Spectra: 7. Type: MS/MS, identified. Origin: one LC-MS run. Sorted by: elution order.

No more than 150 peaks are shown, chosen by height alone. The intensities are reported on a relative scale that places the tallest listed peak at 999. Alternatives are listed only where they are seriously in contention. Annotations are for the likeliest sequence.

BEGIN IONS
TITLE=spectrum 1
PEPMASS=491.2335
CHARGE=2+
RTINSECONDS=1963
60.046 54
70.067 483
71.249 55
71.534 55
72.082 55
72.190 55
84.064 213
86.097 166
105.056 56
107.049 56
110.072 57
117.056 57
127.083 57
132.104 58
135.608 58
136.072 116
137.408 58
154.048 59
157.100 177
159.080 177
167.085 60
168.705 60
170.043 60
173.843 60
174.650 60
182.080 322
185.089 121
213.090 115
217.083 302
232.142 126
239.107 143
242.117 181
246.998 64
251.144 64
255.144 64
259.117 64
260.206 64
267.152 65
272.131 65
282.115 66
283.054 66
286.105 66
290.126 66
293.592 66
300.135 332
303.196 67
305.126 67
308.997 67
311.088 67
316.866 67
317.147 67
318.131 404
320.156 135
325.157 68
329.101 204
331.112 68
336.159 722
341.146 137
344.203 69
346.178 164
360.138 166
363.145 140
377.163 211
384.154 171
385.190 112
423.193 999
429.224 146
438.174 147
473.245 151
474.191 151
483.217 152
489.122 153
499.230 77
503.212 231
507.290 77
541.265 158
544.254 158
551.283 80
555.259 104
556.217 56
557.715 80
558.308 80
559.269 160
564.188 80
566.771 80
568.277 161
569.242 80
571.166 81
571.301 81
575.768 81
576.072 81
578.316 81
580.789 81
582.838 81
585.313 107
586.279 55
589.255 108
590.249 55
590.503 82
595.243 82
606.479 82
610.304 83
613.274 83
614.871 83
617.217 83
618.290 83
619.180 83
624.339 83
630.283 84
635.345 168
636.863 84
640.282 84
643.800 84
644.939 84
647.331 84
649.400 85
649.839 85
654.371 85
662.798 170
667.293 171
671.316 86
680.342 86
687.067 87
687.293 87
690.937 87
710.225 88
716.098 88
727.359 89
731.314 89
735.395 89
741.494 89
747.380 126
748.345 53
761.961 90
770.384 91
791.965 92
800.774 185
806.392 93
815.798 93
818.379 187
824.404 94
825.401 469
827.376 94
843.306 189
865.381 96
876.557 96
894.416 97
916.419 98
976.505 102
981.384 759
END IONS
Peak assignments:
- imm. S, 60.046
- imm. P, 70.067
- imm. L/I, 86.097
- y1, 182.080
- b2, 217.083
- y2, 239.107
- SPG internal, 242.117
- b3, 318.131
- y3, 336.159
- y4, 423.193
- b5-H2O, 541.265
- b5, 559.269
- y7-H2O, 747.380
- y7-NH3, 748.345
- y8, 894.416
Best candidate: SETLQSPGY
Probability correct: 0.99
Not ruled out: none
Monoisotopic mass: 980.4451 Da
Backbone bonds with an ion: 7 of 8
From protein: Membrane-associated tyrosine- and threonine-specific cdc2-inhibitory kinase (PKMYT1, Q99640)
Order not shown by the fragments: L4-Q5

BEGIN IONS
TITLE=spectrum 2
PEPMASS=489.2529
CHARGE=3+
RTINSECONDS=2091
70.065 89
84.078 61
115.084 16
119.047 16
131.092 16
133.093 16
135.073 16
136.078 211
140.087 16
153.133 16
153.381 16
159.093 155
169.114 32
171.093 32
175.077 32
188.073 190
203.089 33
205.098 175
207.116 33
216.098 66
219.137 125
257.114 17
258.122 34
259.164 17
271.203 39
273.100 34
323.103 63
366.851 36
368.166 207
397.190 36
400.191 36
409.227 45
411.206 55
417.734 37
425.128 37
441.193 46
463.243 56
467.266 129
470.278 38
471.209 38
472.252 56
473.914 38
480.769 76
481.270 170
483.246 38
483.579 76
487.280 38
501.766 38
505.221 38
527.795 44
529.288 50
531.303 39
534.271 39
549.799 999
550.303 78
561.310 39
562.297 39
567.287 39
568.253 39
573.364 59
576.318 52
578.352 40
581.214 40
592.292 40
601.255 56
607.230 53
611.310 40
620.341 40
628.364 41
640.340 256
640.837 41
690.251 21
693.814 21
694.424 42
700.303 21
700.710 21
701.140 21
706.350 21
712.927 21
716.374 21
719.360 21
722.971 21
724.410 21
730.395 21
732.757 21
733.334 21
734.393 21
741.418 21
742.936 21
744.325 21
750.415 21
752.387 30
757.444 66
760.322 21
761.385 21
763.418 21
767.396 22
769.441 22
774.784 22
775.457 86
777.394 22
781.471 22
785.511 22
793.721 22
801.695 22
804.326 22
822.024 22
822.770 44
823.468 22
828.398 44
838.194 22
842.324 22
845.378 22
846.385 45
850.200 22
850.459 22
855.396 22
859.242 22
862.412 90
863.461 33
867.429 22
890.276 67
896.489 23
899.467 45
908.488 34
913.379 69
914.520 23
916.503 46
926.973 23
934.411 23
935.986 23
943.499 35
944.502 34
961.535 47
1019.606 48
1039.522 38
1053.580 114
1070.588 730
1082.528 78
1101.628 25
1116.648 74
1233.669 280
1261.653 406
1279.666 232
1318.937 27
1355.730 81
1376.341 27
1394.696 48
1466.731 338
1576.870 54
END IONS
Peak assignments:
- imm. Y, 136.078
- imm. W, 159.093
- y1, 205.098
- y2, 368.166
- b8-H2O++, 472.252
- b8++, 481.270
- parent-H2O+++, 483.246
- parent-NH3+++, 483.579
- y3, 505.221
- b9++, 549.799
- b9++ 13C, 550.303
- b4, 562.297
- b8-H2O, 943.499
- b8-H2O 13C, 944.502
- b8, 961.535
- b10, 1261.653
Best candidate: REYIGRSVHYW
Probability correct: 0.90
Not ruled out: none
Monoisotopic mass: 1464.7262 Da
Backbone bonds with an ion: 4 of 10
Order not shown by the fragments: R1-I4, G5-V8

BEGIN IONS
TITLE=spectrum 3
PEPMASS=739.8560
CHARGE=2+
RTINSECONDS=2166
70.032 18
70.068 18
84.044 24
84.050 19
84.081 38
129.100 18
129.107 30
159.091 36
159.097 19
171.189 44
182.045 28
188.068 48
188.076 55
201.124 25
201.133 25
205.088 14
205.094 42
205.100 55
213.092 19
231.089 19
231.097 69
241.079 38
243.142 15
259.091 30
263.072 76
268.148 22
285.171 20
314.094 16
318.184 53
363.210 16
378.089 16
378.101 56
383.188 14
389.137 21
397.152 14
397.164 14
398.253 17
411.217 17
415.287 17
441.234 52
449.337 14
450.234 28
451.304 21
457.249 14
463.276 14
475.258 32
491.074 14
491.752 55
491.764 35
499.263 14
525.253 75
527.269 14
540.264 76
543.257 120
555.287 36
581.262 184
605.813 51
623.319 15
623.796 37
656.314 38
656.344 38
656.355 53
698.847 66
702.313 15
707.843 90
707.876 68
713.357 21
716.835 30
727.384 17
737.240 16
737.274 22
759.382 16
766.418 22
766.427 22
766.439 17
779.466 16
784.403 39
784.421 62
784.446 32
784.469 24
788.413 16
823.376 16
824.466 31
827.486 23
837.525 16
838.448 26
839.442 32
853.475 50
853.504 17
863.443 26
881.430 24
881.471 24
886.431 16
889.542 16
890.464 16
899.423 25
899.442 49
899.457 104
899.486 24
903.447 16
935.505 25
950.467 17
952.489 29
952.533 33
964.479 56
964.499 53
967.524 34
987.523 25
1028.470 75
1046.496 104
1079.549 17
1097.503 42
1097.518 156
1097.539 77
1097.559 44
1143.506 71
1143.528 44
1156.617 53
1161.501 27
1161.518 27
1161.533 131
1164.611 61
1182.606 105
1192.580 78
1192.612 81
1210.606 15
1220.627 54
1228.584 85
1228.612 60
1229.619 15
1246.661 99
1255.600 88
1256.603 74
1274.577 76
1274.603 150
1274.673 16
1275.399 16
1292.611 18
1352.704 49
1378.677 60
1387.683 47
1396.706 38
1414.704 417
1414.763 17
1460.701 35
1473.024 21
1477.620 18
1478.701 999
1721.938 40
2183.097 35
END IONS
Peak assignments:
- imm. E-H2O, 84.044
- imm. K-NH3, 84.081
- imm. W, 159.091
- y1, 205.100
- a2, 231.097
- b2-H2O, 241.079
- b2, 259.091
- y2, 318.184
- QRI internal, 398.253
- b7-H2O++, 441.234
- b7++, 450.234
- b4-H2O, 525.253
- b4, 543.257
- b9++, 581.262
- b5, 656.344
- b6-H2O, 766.418
- b6, 784.421
- y6, 823.376
- b7-H2O, 881.430
- b7, 899.457
- b8-H2O, 1028.470
- b8, 1046.496
- b9-CH4SO, 1097.518
- b9-H2O, 1143.506
- y9-CH4SO, 1156.617
- b9, 1161.518
- b10-CH4SO, 1210.606
- y9, 1220.627
- b10, 1274.603
- parent, 1478.701
Best candidate: EEQRIKDM[Oxidation]DLW
Probability correct: 0.99
Not ruled out: none
Monoisotopic mass: 1477.6871 Da
Backbone bonds with an ion: 8 of 10
From protein: Eukaryotic translation initiation factor 3 subunit A (EIF3A, Q14152)
Order not shown by the fragments: Q3-R4

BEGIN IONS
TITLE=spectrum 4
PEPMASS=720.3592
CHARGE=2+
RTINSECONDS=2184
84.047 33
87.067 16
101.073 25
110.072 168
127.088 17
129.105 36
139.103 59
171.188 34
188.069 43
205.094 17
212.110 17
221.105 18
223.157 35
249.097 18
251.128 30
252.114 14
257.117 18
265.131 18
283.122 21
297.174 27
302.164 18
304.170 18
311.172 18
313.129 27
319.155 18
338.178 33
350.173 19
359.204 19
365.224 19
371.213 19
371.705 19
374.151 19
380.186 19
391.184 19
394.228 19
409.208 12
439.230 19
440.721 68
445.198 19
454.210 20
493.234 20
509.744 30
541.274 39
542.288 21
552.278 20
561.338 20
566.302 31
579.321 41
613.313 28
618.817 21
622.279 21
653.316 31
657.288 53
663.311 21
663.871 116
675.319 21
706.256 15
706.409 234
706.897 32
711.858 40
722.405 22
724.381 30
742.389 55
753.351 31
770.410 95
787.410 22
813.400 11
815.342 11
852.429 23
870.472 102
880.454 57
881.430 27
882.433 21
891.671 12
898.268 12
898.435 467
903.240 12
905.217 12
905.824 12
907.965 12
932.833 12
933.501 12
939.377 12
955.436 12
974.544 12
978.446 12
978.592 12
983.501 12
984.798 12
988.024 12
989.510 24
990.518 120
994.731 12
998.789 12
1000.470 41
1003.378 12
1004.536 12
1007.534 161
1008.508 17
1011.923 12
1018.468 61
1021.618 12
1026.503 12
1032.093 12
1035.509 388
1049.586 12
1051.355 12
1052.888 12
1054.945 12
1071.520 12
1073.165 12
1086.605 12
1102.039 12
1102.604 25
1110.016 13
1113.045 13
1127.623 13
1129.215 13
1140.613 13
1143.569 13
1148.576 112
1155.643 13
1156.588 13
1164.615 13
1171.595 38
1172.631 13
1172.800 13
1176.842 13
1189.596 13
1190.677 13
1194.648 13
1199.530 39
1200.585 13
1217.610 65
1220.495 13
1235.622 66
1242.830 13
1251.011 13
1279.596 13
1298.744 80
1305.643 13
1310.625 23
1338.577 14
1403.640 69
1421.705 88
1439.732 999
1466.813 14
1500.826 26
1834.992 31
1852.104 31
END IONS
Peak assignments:
- imm. H, 110.072
- y1, 205.094
- b8-H2O++, 440.721
- b9-NH3++, 509.744
- y5-NH3, 653.316
- b6, 657.288
- b7-NH3, 753.351
- b8, 898.435
- y9-H2O, 1008.508
- b9-NH3, 1018.468
- y9, 1026.503
- b9, 1035.509
- b10, 1148.576
- b11-H2O, 1217.610
- b11, 1235.622
Best candidate: QEREGGIQHISW
Probability correct: 0.90
Not ruled out: none
Monoisotopic mass: 1438.6953 Da
Backbone bonds with an ion: 6 of 11
From protein: U11/U12 small nuclear ribonucleoprotein 25 kDa protein (SNRNP25, Q9BV90)
Order not shown by the fragments: Q1-R3, E4-G6, I7-Q8

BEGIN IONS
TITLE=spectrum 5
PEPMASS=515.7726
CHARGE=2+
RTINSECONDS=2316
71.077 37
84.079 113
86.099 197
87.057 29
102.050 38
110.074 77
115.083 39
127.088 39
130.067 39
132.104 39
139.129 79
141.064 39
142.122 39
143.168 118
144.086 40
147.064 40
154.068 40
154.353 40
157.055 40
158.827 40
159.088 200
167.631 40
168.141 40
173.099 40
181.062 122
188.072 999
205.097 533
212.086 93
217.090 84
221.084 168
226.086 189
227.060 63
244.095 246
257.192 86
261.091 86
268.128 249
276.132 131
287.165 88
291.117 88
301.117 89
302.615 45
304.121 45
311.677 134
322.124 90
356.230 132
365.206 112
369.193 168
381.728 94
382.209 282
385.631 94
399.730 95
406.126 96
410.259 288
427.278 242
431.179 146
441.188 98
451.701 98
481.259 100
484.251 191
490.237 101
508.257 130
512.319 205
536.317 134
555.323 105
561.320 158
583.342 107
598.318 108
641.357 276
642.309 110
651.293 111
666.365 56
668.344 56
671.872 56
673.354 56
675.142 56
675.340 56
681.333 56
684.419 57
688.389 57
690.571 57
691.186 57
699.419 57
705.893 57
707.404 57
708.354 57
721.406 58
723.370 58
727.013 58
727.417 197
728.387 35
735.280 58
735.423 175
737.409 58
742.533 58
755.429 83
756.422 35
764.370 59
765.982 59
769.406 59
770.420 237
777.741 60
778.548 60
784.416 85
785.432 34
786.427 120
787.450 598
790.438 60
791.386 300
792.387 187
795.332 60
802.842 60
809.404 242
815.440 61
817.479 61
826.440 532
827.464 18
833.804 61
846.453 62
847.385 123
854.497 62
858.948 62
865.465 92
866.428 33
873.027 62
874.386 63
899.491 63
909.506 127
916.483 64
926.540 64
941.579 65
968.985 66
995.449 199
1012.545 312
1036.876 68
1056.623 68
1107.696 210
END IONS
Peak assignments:
- imm. L/I, 86.099
- y1, 205.097
- b2-H2O, 226.086
- b2, 244.095
- y2, 276.132
- b3, 301.117
- KNL internal, 356.230
- b7-H2O++, 369.193
- b6, 642.309
- y7-NH3, 770.420
- y7, 787.450
- b8-NH3, 809.404
- b8, 826.440
- y8, 916.483
Best candidate: NEGVKNLAW
Probability correct: 0.99
Not ruled out: none
Monoisotopic mass: 1029.5243 Da
Backbone bonds with an ion: 6 of 8
From protein: Large ribosomal subunit protein mL37 (MRPL37, Q9BZE1)
Order not shown by the fragments: V4-N6

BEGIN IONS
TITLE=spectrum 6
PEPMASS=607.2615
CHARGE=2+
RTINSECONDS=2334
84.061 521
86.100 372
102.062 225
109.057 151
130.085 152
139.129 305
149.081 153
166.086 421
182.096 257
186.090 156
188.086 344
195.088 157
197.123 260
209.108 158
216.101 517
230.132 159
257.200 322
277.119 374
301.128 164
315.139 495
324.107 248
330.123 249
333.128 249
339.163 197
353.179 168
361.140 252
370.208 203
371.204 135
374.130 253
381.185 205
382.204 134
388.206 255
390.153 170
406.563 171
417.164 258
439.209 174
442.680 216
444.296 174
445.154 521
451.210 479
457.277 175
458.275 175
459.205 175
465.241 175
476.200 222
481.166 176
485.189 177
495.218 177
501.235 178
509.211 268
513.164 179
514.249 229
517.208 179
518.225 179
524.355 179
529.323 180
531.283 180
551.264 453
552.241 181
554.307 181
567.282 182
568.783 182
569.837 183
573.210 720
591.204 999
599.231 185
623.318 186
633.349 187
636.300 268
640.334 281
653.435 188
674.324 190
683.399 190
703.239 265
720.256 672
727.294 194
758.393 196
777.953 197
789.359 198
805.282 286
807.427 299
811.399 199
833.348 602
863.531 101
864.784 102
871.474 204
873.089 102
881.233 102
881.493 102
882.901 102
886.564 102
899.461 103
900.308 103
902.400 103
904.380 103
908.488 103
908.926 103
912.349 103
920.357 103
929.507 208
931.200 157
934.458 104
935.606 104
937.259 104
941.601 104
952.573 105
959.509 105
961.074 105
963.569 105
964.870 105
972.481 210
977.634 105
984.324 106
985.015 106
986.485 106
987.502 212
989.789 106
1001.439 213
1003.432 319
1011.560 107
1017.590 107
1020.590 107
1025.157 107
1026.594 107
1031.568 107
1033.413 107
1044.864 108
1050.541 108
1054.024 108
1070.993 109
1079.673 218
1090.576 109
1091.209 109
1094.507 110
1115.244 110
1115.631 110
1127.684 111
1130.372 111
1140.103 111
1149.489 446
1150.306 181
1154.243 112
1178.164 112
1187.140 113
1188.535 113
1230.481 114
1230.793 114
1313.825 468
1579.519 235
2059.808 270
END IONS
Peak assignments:
- y1, 166.086
- y2-NH3, 277.119
- b5, 591.204
- b6, 720.256
- b7, 833.348
- b8, 920.357
Best candidate: EEM[Oxidation]NAEISQF
Probability correct: 0.90
Not ruled out: none
Monoisotopic mass: 1212.4969 Da
Backbone bonds with an ion: 5 of 9
From protein: Guanylate-binding protein 6 (GBP6, Q6ZN66)
Order not shown by the fragments: E1-A5

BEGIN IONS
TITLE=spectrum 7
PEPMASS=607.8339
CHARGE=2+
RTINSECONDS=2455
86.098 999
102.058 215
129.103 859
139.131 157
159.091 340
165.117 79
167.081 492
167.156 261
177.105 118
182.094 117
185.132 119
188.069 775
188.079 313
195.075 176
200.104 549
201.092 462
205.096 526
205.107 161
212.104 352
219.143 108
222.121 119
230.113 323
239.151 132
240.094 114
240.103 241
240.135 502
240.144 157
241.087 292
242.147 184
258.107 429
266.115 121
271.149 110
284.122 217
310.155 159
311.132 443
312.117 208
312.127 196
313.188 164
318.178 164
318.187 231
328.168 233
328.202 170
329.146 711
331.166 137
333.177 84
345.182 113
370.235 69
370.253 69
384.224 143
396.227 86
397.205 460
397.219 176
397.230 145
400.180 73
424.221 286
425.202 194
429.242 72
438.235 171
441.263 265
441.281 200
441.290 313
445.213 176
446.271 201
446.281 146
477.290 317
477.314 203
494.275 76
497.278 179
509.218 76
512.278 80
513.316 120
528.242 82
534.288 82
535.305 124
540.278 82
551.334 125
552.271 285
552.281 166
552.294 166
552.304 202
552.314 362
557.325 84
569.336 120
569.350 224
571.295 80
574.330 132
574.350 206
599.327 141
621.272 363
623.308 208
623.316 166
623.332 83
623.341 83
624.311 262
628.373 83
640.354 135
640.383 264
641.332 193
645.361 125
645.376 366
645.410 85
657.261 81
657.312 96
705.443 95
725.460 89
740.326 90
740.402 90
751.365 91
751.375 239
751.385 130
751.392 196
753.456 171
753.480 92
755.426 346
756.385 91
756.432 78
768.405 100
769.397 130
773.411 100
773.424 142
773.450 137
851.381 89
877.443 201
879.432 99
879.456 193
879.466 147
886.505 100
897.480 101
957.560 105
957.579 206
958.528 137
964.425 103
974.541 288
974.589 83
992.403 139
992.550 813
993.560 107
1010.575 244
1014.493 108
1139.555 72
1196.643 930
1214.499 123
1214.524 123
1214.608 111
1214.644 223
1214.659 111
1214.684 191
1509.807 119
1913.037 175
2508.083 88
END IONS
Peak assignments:
- imm. L/I, 86.098
- imm. W, 159.091
- y1, 205.096
- a2, 230.113
- b2-H2O, 240.094
- b2-NH3, 241.087
- b2, 258.107
- b3-H2O, 311.132
- b3-NH3, 312.117
- AIQ internal, 313.188
- y2, 318.178
- b3, 329.146
- AIQA internal, 384.224
- b4-H2O, 424.221
- b4-NH3, 425.202
- y3-NH3, 429.242
- AQKI internal, 441.281
- y3, 446.281
- b9-NH3++, 497.278
- b5-H2O, 552.281
- y4, 574.330
- parent-NH3++, 599.327
- b6-H2O, 623.316
- b6-NH3, 624.311
- b6, 641.332
- y5, 645.376
- b7-H2O, 751.375
- b7, 769.397
- y6, 773.424
- b8-H2O, 879.466
- y7, 886.505
- b8, 897.480
- y8, 957.560
- b9-H2O, 992.550
- b9-H2O 13C, 993.560
- b9, 1010.575
- parent, 1214.659
Best candidate: QEAIQAQKIW
Probability correct: 0.99
Not ruled out: none
Monoisotopic mass: 1213.6455 Da
Backbone bonds with an ion: 8 of 9
From protein: Bromodomain-containing protein 8 (BRD8, Q9H0E9)
Order not shown by the fragments: Q1-E2

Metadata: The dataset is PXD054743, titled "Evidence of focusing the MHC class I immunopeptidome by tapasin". The sample under study is from Homo sapiens. The study asks whether the peptide-editing chaperone tapasin focuses the MHC class I peptide repertoire toward high-affinity ligands. MHC class I peptides were eluted from 721.220 cells engineered to express tapasin and one of three closely related allomorphs: HLA-B*44:02 (tapasin dependent), HLA-B*44:05 (tapasin independent) or HLA-B*44:05 W147A (tapasin dependent). The peptides of each line were fractionated into pools and analysed by mass spectrometry. Experimental condition: strain: LCL 721.220; material: B-lymphoblast cell line; genotype: HLA-B*44:02 with tapasin; extract: MHC class I immunoaffinity purified peptides, acid eluted; fraction: 7. The peptides went into the measurement without being digested by a protease. Instrument = TripleTOF 5600.